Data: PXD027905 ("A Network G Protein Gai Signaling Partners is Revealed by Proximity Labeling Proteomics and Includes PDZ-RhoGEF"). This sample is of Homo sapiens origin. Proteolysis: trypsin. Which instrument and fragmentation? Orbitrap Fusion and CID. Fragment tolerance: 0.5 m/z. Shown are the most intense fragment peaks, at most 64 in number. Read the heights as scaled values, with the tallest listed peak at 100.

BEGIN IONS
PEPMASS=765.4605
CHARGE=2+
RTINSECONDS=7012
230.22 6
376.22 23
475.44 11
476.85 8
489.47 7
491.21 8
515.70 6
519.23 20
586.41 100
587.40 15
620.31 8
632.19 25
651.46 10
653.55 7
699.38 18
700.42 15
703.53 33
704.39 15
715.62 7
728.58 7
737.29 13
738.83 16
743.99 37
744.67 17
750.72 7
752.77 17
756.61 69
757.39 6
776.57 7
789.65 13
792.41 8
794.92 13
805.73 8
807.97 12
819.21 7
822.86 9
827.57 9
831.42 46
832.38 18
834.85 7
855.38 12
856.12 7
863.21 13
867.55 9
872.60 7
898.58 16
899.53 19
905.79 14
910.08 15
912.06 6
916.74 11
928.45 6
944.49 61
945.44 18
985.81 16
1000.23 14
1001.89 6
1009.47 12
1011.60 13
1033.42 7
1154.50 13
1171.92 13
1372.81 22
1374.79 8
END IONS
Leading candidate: [TMT6plex]-EC[Carbamidomethyl]IAQLPLK[TMT6plex] (firm, 99%)
PTMs: a TMT 6/10/11-plex tag on the N-terminus, carbamidomethylation on C2 and a TMT 6/10/11-plex tag on K9
Monoisotopic mass: 1528.9053 Da
Precursor mass error: +0.8 ppm
Backbone bonds with an ion: 7 of 8
From protein: ATP-binding cassette sub-family C member 5 (ABCC5, O15440)
Protein positions: 1310-1318
Fragment annotation:
y1	376.22
y2	489.47
a2	491.21
b2	519.23
y3	586.41
y3 isotope	587.40
b3	632.19
y4	699.38
b4	703.53
b4 isotope	704.39
p-H2O++	756.61
y5	827.57
b5	831.42
b5 isotope	832.38
y6	898.58
b6	944.49
b6 isotope	945.44
y7	1011.60
b8	1154.50